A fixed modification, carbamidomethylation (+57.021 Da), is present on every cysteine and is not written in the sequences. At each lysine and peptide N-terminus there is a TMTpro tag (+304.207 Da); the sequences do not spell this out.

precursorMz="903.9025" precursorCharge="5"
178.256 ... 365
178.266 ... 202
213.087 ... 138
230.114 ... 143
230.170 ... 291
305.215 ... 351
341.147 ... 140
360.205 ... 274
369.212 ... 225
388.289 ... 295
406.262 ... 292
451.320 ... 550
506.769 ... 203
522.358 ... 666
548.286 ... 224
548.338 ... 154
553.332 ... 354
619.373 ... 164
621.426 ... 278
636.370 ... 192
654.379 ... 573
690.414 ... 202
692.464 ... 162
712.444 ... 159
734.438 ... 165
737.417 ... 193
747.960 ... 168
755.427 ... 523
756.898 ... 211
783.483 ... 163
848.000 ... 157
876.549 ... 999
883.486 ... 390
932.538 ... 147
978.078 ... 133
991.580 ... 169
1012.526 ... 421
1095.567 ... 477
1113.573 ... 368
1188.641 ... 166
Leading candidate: TFTTQETITNAETAKEWFLEAAKDPSAVAK
ID confidence: confident
Modified residues: only the fixed ones | Precursor mass error: +1.6 ppm | Share of listed intensity explained: 76% | Bonds covered: 18 of 29 | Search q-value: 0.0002 | Observed mass: 4514.476 Da
Fragment ions:
- internal DP, 213.087
- internal TQ, 230.114
- tag ion, 305.215
- b(1), 406.262
- y(1), 451.320
- y(2), 522.358
- internal KD, 548.338
- b(2), 553.332
- internal AKD, 619.373
- y(3), 621.426
- b(3)-H2O, 636.370
- b(3), 654.379
- internal AAKD, 690.414
- y(4), 692.464
- y(8)^2+, 712.444
- internal ETAK, 734.438
- b(4)-H2O, 737.417
- y(9)^2+, 747.960
- b(4), 755.427
- y(10)^2+, 783.483
- y(11)^2+, 848.000
- y(6), 876.549
- b(5), 883.486
- y(13)^2+, 978.078
- y(7), 991.580
- b(6), 1012.526
- b(7)-H2O, 1095.567
- b(7), 1113.573

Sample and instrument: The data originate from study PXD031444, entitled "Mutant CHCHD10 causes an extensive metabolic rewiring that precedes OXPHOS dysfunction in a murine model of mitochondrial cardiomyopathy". The sample analysed here came from Mus musculus. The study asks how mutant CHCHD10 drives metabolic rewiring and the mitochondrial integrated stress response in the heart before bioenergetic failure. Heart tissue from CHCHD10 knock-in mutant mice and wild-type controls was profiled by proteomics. Sample details: material: heart. enzyme=trypsin. Setup: Orbitrap Fusion Lumos, HCD.